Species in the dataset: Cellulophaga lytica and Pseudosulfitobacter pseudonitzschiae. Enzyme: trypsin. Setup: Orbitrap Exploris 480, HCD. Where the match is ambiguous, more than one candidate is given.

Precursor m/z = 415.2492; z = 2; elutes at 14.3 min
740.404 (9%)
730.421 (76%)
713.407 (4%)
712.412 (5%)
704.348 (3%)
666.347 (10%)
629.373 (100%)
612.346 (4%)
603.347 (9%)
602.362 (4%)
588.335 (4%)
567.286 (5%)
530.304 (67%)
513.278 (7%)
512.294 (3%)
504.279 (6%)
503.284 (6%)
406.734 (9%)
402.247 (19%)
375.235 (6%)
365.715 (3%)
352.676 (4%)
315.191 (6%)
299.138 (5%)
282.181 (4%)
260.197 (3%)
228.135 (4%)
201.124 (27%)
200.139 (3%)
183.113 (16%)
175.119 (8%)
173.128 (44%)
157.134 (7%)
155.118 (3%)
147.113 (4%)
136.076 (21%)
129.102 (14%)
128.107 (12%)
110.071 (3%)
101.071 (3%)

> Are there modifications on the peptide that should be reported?
No modifications to list.

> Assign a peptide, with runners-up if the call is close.
VTVQNLR
Conf.: confident, 99%

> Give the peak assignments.
629.373 [y5], 730.421 [y6], 530.304 [y4], 173.128 [a2], 201.124 [b2], 402.247 [y3], 183.113 [b2-H2O], 406.734 [p-NH3(2+)], 175.119 [y1], 513.278 [y4-NH3], 315.191 [y5(2+)], 712.412 [y6-H2O], 228.135 [int VQ], 282.181 [b3-H2O], 612.346 [y5-NH3], 101.071 [Imm-Q], 512.294 [y4-H2O], 200.139 [int VQ-CO], 365.715 [y6(2+)]